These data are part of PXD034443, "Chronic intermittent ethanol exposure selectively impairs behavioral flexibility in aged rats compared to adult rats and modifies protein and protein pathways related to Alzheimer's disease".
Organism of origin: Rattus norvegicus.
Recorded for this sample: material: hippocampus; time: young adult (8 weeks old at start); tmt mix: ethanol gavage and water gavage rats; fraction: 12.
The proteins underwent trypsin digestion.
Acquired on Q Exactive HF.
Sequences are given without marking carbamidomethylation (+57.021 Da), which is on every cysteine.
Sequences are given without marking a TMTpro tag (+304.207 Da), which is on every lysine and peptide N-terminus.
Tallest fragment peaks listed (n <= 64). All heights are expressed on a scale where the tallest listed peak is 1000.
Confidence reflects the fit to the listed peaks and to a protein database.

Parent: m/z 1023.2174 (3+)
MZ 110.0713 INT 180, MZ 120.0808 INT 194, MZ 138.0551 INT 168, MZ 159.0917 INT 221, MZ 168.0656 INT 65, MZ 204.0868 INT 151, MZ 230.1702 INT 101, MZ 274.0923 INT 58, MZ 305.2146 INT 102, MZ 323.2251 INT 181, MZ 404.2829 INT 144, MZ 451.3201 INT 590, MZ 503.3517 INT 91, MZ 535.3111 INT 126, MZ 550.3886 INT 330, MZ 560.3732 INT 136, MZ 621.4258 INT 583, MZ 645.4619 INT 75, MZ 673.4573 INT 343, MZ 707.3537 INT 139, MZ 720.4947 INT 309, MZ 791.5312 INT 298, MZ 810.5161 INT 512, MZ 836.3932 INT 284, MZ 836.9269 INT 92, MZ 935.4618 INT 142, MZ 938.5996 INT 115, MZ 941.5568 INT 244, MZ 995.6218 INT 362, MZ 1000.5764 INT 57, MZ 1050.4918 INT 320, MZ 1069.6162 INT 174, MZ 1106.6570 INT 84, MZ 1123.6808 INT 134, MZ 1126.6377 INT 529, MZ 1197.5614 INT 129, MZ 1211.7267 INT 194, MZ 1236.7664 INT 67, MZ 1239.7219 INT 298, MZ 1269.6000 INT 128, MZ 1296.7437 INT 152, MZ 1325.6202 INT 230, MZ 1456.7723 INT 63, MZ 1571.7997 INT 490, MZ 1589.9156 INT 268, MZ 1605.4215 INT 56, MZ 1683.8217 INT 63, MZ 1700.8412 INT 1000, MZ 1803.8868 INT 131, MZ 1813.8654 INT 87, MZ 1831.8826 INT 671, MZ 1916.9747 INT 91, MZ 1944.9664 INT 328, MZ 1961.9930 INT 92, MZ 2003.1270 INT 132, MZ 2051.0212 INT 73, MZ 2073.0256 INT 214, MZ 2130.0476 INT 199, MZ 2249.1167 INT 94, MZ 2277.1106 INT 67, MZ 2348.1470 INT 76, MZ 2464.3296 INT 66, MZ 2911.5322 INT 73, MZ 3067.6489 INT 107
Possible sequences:
* VVGIHMQGIGCDEMLQGFAVAVK (prob. 99%)
Elemental formula: C123[13C]14H225N31[15N]4O37S3; Monoisotopic mass: 3066.6314 Da; Error: -0.3 ppm; Matched intensity: 76%; Backbone bonds with an ion: 22 of 22; From protein: Glutathione reductase (Gsr, P70619); Location: 376-398
Peak labels: b13 (1700.8412), b14 (1831.8826), y1 (451.3201), y3 (621.4258), b8 (1126.6377), b5 (810.5161), b12 (1571.7997), y7 (995.6218), b4 (673.4573), y2 (550.3886), b15 (1944.9664), y4 (720.4947), b9 (1239.7219), y5 (791.5312), b6 (941.5568), b16 (2073.0256), b17 (2130.0476), a9 (1211.7267), imm(F) (120.0808), imm(H) (110.0713), b7 (1069.6162), b10 (1296.7437), b1 (404.2829), b3 (560.3732), y8 (1123.6808), a14 (1803.8868), b7++ (535.3111), y6 (938.5996), precursor (3067.6489), cleaved tag (305.2146), a18 (2249.1167), b2 (503.3517), a15 (1916.9747), b14-H2O (1813.8654), y8-NH3 (1106.6570), b19 (2348.1470), a4 (645.4619), b18 (2277.1106), y9 (1236.7664), b13-NH3 (1683.8217), b11 (1456.7723)